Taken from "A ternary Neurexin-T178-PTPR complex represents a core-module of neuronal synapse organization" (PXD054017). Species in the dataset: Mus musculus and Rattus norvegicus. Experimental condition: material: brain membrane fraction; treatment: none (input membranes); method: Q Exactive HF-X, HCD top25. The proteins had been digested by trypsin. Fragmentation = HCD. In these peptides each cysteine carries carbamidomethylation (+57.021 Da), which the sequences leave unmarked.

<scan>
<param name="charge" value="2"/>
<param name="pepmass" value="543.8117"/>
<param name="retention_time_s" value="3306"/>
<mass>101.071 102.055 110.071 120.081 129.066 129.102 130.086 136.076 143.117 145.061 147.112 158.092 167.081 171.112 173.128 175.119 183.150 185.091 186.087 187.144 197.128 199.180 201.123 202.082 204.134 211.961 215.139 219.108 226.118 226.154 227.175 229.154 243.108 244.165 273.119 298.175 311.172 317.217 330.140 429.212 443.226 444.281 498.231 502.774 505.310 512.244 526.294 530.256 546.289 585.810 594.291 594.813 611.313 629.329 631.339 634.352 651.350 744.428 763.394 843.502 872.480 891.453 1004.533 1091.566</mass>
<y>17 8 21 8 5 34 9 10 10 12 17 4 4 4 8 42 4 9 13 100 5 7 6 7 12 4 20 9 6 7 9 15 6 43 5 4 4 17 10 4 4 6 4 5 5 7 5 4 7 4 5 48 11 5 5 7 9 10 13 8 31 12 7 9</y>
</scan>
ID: TLSNNITVPK
Match confidence: 99%
Precursor mass error: +0.7 ppm; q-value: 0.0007
Fragment assignments: a2 = 187.144 | y2 = 244.165 | y1-H2O = 129.102 | y8 = 872.480 | b2 = 215.139 | y1 = 147.112 | y1-NH3 = 130.086 | b5-H2O = 512.244 | y2-H2O = 226.154 | y4 = 444.281 | b2-H2O = 197.128 | int(LSNN) = 429.212 | int(NNIT) = 443.226 | b5 = 530.256 | int(TVP) = 298.175